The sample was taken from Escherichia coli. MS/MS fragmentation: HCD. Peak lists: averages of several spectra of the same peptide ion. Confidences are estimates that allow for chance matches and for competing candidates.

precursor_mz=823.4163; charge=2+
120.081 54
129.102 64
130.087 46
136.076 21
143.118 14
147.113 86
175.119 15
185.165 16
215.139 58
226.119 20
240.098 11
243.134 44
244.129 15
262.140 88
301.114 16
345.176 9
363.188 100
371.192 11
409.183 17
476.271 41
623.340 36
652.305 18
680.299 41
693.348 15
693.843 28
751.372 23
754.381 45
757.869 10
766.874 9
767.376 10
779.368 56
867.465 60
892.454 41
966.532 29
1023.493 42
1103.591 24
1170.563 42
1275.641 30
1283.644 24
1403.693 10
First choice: IEQGDHVIMFLTDK
P(correct): 99%
PTMs: none; Elemental formula: C73H116N18O23S; Share of listed intensity explained: 93%; Order not shown by the fragments: G4-D5
Annotation: 147.113 y1; 262.140 y2; 363.188 y3; 476.271 y4; 623.340 y5; 754.381 y6; 867.465 y7; 966.532 y8; 1103.591 y9; 1275.641 y11; 1403.693 y12; 766.874 y13(2+); 243.134 b2; 371.192 b3; 680.299 b6; 779.368 b7; 892.454 b8; 1023.493 b9; 1170.563 b10; 1283.644 b11; 129.102 y1-H2O; 130.087 y1-NH3; 244.129 y2-H2O; 345.176 y3-H2O; 693.348 y12-H2O(2+); 693.843 y12-NH3(2+); 757.869 y13-H2O(2+); 215.139 a2; 652.305 a6; 751.372 a7; 301.114 internal-QGD; 409.183 internal-GDHV; 120.081 Imm-F; 767.376 y13(2+) M+1